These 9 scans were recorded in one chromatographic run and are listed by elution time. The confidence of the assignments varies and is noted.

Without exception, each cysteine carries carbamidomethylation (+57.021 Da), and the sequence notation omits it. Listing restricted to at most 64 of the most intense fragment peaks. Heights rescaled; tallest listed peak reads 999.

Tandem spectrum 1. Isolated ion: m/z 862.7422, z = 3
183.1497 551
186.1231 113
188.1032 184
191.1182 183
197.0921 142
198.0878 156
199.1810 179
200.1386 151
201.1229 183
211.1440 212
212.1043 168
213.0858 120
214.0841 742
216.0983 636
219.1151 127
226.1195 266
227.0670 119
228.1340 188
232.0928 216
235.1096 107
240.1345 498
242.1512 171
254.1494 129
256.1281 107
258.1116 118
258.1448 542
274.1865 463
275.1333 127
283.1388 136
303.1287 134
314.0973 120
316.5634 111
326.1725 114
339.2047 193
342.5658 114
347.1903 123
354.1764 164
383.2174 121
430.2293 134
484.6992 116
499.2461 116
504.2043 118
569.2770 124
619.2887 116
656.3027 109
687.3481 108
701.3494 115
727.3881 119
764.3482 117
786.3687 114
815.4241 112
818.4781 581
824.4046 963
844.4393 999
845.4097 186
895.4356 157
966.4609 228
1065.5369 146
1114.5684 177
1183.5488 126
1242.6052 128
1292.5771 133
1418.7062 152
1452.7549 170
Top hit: AFANPYPDYQPQGAVAAPSAADAHR isolated at M+1
ID confidence: likely, 65%
Other possibilities: AFAN[+0.9840]PYPDYQPQGAVAAPSAADAHR, unlikely, 20%; another sequence or form, unlikely, 15%
Either deamidation, or the instrument picked a heavier isotope.
Peak assignments for the leading candidate:
- y8, 824.4046
- y10, 966.4609
- a2, 191.1182
- y9, 895.4356
- y15, 1418.7062
- y11, 1065.5369
- b2, 219.1151
- y5, 569.2770
- y3, 383.2174
- y15-NH3 2+, 701.3494

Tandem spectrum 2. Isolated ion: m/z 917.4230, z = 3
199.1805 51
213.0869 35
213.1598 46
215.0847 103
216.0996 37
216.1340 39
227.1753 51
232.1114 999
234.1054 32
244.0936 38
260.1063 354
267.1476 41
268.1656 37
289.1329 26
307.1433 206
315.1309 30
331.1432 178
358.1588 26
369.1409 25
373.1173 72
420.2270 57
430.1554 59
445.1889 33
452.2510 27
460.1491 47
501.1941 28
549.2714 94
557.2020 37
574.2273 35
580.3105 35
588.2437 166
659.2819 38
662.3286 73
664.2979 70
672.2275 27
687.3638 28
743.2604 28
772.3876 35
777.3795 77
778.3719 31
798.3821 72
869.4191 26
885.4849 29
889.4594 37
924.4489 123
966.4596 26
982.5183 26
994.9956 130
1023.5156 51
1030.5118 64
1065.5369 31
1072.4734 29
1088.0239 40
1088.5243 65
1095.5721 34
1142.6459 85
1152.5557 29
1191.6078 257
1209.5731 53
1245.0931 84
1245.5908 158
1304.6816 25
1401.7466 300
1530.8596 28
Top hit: CVANEDAPDCSKPLPAVFLDEICK isolated at M+2
ID confidence: confident, 98%
Monoisotopic mass: 2747.2605 Da; Order not fixed by the main ion series: C1-V2, P8-K12, P15-A16, C23-K24
Peak assignments:
- a2, 232.1114
- b2, 260.1063
- y12, 1401.7466
- y10, 1191.6078
- y2, 307.1433
- b3, 331.1432
- int. PDCSK, 588.2437
- y22 2+ isotope, 1245.5908
- y17 2+, 994.9956
- y7, 924.4489
- y4, 549.2714
- y22 2+, 1245.0931
- y6, 777.3795
- int. PDC, 373.1173
- y5, 664.2979
- y19 2+ isotope, 1088.5243
- y18 2+, 1030.5118
- int. ANED, 430.1554
- y3, 420.2270
- y21 2+, 1209.5731
- y8, 1023.5156
- int. PDCS, 460.1491
- y19 2+, 1088.0239
- int. SK, 216.1340
- int. NE, 244.0936
- int. NE-CO, 216.0996
- b5-NH3, 557.2020
- int. PAV, 268.1656
- b5, 574.2273
- int. PD, 213.0869
- b4, 445.1889
- int. ANE, 315.1309
- y20 2+, 1152.5557
- b7-NH3, 743.2604
- b6-NH3, 672.2275
- int. LDE, 358.1588
- y2-H2O, 289.1329
- y11, 1304.6816

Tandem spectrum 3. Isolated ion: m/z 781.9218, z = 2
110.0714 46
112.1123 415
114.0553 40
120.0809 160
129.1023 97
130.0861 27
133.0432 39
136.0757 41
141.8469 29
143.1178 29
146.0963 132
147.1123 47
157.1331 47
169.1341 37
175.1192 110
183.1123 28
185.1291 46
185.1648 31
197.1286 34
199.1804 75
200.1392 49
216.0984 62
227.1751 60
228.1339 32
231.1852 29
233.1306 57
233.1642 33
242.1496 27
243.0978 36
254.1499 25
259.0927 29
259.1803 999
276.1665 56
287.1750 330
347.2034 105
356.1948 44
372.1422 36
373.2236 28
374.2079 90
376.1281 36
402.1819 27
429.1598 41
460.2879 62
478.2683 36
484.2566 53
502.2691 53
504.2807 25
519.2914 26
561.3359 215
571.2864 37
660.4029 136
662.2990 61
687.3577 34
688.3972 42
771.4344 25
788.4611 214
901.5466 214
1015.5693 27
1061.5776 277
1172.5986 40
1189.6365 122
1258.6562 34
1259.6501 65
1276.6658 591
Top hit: [+26.0157]-FLSQCLQVTLATR
ID confidence: likely, 70%
Other possibilities: another sequence or form, unlikely, 30%
Peak assignments:
- a2, 259.1803
- y11, 1276.6658
- b2, 287.1750
- y9, 1061.5776
- y5, 561.3359
- y7, 788.4611
- y8, 901.5466
- immonium F, 120.0809
- y6, 660.4029
- a1, 146.0963
- y10, 1189.6365
- y1, 175.1192
- y3, 347.2034
- b3, 374.2079
- y11-NH3, 1259.6501
- int. SQ, 216.0984
- y4, 460.2879
- b5, 662.2990
- y2, 276.1665
- b4, 502.2691
- b4-H2O, 484.2566
- int. QV-CO, 200.1392
- int. LA-CO, 157.1331
- int. LA, 185.1291
- b3-H2O, 356.1948
- immonium C(cam), 133.0432
- int. SQC, 376.1281
- y11-H2O, 1258.6562
- int. QV, 228.1339
- int. LQ, 242.1496
- int. QCL, 402.1819
- y7-NH3, 771.4344

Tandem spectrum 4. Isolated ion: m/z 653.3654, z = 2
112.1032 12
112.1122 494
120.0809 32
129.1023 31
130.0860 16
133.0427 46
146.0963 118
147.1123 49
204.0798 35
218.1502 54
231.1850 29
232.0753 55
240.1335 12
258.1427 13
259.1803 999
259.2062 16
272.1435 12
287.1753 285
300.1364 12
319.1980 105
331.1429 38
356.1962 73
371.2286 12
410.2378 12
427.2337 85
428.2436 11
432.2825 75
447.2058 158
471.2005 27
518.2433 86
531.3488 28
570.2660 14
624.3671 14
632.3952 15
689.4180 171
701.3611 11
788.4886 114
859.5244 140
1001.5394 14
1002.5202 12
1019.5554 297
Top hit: [+26.0157]-FLCAVGTVLTAK
ID confidence: probable, 85%
Other possibilities: another sequence or form, unlikely, 15%
Monoisotopic mass: 1304.7162 Da; Order not fixed by the main ion series: F1-L2
Peak assignments:
- a2, 259.1803
- y10, 1019.5554
- b2, 287.1753
- y7, 689.4180
- b3, 447.2058
- y9, 859.5244
- a1, 146.0963
- y8, 788.4886
- y3, 319.1980
- b4, 518.2433
- y4, 432.2825
- int. CA, 232.0753
- y2, 218.1502
- y1, 147.1123
- immonium C(cam), 133.0427
- int. CAV, 331.1429
- int. CA-CO, 204.0798
- immonium F, 120.0809
- y1-H2O, 129.1023
- y5, 531.3488
- y1-NH3, 130.0860
- y6, 632.3952
- y10-H2O, 1001.5394
- int. VGT, 258.1427
- int. VGT-H2O, 240.1335
- y10-NH3, 1002.5202
- int. GTVL, 371.2286

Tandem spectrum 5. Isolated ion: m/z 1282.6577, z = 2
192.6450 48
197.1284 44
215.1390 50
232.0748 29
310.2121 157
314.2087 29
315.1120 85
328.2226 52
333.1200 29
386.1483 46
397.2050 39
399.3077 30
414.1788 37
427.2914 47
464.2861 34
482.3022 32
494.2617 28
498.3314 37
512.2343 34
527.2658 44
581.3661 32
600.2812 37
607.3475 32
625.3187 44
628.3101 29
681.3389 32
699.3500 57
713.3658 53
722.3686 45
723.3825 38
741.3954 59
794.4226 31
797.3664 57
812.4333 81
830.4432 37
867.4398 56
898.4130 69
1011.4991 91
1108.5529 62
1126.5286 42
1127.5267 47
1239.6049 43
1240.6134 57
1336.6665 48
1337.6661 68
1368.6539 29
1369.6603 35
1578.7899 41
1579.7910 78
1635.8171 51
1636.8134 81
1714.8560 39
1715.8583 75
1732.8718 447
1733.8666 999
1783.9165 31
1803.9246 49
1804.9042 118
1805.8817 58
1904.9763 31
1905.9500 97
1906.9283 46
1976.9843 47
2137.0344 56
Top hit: LTLVCATAPGPLELDLTGDLDSYK isolated at M+2
ID confidence: confident, 99%
Monoisotopic mass: 2561.2935 Da; Order not fixed by the main ion series: L1-T2, C5-A8, P11-L12, G18-D19, S22-K24
Peak assignments:
- y16 isotope, 1733.8666
- y16, 1732.8718
- b3-H2O, 310.2121
- y9, 1011.4991
- int. CAT-H2O, 315.1120
- b8-H2O, 812.4333
- y15 isotope, 1636.8134
- y14 isotope, 1579.7910
- y16-H2O isotope, 1715.8583
- y8, 898.4130
- b7-H2O, 741.3954
- y11 isotope, 1240.6134
- y7, 797.3664
- b3, 328.2226
- y15, 1635.8171
- b2, 215.1390
- b4, 427.2914
- y10 isotope, 1127.5267
- b2-H2O, 197.1284
- y5, 625.3187
- y11, 1239.6049
- y10, 1126.5286
- y14, 1578.7899
- y16-H2O, 1714.8560
- y3, 397.2050
- b8, 830.4432
- y12 isotope, 1369.6603
- y4, 512.2343
- int. PGPLEL, 607.3475
- y12, 1368.6539
- int. CAT, 333.1200
- int. TLV, 314.2087
- int. PGPLE, 494.2617

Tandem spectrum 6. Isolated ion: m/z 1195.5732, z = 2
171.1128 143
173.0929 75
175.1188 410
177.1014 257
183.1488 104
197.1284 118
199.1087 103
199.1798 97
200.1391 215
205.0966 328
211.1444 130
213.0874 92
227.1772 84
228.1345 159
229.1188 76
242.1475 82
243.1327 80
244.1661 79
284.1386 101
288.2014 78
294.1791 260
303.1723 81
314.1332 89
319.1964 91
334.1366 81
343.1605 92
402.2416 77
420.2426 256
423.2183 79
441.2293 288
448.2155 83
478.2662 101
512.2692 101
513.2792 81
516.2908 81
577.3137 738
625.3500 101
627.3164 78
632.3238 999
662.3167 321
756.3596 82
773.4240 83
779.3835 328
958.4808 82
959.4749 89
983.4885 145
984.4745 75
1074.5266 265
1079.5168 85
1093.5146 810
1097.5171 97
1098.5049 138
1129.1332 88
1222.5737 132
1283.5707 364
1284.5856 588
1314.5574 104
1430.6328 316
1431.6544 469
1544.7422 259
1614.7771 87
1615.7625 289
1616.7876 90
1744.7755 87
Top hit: GFEPTLEALFGEN[+0.9840]GFFPDTATK isolated at M+1
ID confidence: probable, 85%
Other possibilities: another sequence or form, unlikely, 15%
Monoisotopic mass: 2388.1162 Da; Order not fixed by the main ion series: G1-F2, P4-L6, G11-E12, G14-F15, P17-D18, A20-K22
Peak assignments:
- y6, 632.3238
- y12, 1284.5856
- y13, 1431.6544
- b2, 205.0966
- y7, 779.3835
- y15, 1615.7625
- int. EPTL, 441.2293
- y14, 1544.7422
- a2, 177.1014
- y4, 420.2426
- y9, 983.4885
- y10, 1098.5049
- int. PTLEA, 512.2692
- int. PTLEAL, 625.3500
- y3, 319.1964
- int. PDT, 314.1332
- y16, 1744.7755
- b7-H2O, 756.3596
- b9, 958.4808
- b3, 334.1366
- b6-H2O, 627.3164
- y4-H2O, 402.2416

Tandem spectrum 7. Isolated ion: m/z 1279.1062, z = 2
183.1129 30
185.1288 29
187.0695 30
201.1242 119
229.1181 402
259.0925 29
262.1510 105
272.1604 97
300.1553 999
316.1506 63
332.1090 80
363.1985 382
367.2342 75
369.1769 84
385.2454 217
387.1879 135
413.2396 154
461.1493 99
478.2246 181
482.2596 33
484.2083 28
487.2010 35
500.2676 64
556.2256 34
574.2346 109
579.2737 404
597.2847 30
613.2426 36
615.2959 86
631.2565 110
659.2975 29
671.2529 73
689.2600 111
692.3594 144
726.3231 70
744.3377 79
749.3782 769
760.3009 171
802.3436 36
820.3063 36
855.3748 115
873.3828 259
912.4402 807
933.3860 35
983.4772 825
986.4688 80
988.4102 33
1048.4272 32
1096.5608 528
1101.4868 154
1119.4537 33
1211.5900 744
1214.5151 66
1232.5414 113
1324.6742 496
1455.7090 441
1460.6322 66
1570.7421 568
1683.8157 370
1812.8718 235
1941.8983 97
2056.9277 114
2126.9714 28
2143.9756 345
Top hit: LDAISDEELDMLDLAYGLTDTSR isolated at M+1
ID confidence: confident, 99%
Monoisotopic mass: 2555.1949 Da; Order not fixed by the main ion series: L1-D2, S22-R23
Peak assignments:
- b3, 300.1553
- y9, 983.4772
- y8, 912.4402
- y7, 749.3782
- y11, 1211.5900
- y14, 1570.7421
- y10, 1096.5608
- y12, 1324.6742
- y13, 1455.7090
- y5, 579.2737
- b2, 229.1181
- y3, 363.1985
- y15, 1683.8157
- y19, 2143.9756
- b8, 873.3828
- y16, 1812.8718
- a4, 385.2454
- y4, 478.2246
- b4, 413.2396
- b10, 1101.4868
- y6, 692.3594
- int. DAIS, 387.1879
- a2, 201.1242
- b8-H2O, 855.3748
- y18, 2056.9277
- b11, 1232.5414
- y2, 262.1510
- int. SDEE, 461.1493
- a3, 272.1604
- y17, 1941.8983
- b6, 615.2959
- int. SDE, 332.1090
- b9, 986.4688
- b7, 744.3377
- b7-H2O, 726.3231
- b11-H2O, 1214.5151
- b13, 1460.6322
- b5, 500.2676
- int. ISD, 316.1506
- int. DEEL, 487.2010
- b5-H2O, 482.2596
- b6-H2O, 597.2847
- int. DA, 187.0695
- int. EE, 259.0925
- int. AI, 185.1288

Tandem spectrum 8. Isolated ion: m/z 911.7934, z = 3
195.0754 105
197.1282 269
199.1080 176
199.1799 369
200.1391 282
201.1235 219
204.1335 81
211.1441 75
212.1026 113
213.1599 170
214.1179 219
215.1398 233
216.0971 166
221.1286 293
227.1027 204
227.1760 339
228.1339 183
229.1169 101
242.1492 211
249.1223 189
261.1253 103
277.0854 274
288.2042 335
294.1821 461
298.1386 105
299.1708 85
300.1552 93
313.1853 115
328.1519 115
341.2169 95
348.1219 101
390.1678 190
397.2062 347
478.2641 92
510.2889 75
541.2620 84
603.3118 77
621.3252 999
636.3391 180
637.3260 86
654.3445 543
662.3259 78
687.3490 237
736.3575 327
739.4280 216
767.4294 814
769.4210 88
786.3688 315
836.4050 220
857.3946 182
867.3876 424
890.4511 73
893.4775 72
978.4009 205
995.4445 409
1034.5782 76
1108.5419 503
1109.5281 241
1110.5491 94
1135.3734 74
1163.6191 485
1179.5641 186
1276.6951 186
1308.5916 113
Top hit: IPESINIPLGELM[+15.9949]EALQMDPTEFK isolated at M+2
ID confidence: confident, 98%
Monoisotopic mass: 2730.3496 Da; Order not fixed by the main ion series: I1-P2, E3-N6, P8-G10, P20-E22, F23-K24
Peak assignments:
- y5, 621.3252
- b7, 767.4294
- b6, 654.3445
- y9, 1108.5419
- b11, 1163.6191
- y2, 294.1821
- y7, 867.3876
- y8, 995.4445
- int. PLGE, 397.2062
- y6, 736.3575
- int. IN-CO, 200.1391
- int. M[+15.9949]E, 277.0854
- int. SI, 201.1235
- a7, 739.4280
- int. LQ, 242.1492
- int. PE, 227.1027
- int. ELM[+15.9949], 390.1678
- y10, 1179.5641
- b12, 1276.6951
- int. IN, 228.1339
- b6-H2O, 636.3391
- int. PT, 199.1080
- int. ALQ, 313.1853
- int. PTE, 328.1519
- y11, 1308.5916
- int. LM[+15.9949], 261.1253
- int. M[+15.9949]EA, 348.1219
- int. INI, 341.2169
- int. LGE, 300.1552
- b6-NH3, 637.3260
- int. PESIN, 541.2620
- y5-H2O, 603.3118
- b10, 1034.5782
- int. PLGEL, 510.2889
- b2, 211.1441

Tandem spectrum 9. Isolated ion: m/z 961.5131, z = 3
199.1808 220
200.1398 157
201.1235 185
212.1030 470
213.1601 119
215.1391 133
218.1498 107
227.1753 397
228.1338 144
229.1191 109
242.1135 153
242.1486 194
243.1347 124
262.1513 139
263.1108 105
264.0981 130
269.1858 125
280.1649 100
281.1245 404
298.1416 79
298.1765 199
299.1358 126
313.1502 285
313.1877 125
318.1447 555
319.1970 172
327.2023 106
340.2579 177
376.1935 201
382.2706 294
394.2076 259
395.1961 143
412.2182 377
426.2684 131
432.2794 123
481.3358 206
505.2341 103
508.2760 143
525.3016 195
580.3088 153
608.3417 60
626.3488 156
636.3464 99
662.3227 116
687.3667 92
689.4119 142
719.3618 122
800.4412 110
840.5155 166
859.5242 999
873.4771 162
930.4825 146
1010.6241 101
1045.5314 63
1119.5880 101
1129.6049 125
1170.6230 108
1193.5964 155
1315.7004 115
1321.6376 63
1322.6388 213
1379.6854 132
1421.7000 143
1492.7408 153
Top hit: NPSLLTPEVHASLDKFLCAVGTVLTAK isolated at M+1
ID confidence: probable, 90%
Monoisotopic mass: 2880.5419 Da; Order not fixed by the main ion series: N1-P2, P7-A11, S12-C18, A19-V20, G21-V23, A26-K27
Peak assignments:
- y9, 859.5242
- b2, 212.1030
- b3-H2O, 281.1245
- b4, 412.2182
- b4-H2O, 394.2076
- int. PSL, 298.1765
- b5, 525.3016
- y2-NH3, 201.1235
- y3, 319.1970
- y2-H2O, 200.1398
- b6, 626.3488
- b11 2+, 580.3088
- int. AVG, 228.1338
- b5-NH3, 508.2760
- b4-NH3, 395.1961
- y7, 689.4119
- b3, 299.1358
- y4, 432.2794
- y22-NH3 2+, 1170.6230
- y2, 218.1498
- int. PSL-H2O, 280.1649
- b6-H2O, 608.3417

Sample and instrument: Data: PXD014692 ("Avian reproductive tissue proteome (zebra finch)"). Derived from Taeniopygia guttata. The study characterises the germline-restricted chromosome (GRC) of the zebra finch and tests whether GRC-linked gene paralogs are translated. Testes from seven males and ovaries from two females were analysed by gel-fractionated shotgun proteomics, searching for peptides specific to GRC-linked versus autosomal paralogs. Gonads dounced in RIPA buffer, 150 µg protein run on NuPAGE gel, 4 molecular-weight fractions per sample, in-gel trypsin digestion, StageTip desalting; EASY-nLC 1200 C18 215-min gradient, Q Exactive HF Top20 DDA, MaxQuant LFQ. Sample conditions: run type: fraction series; extract: RIPA buffer protein extract, SDS-PAGE in-gel tryptic digest. Protein digestion was performed with trypsin. How were the ions fragmented? By HCD.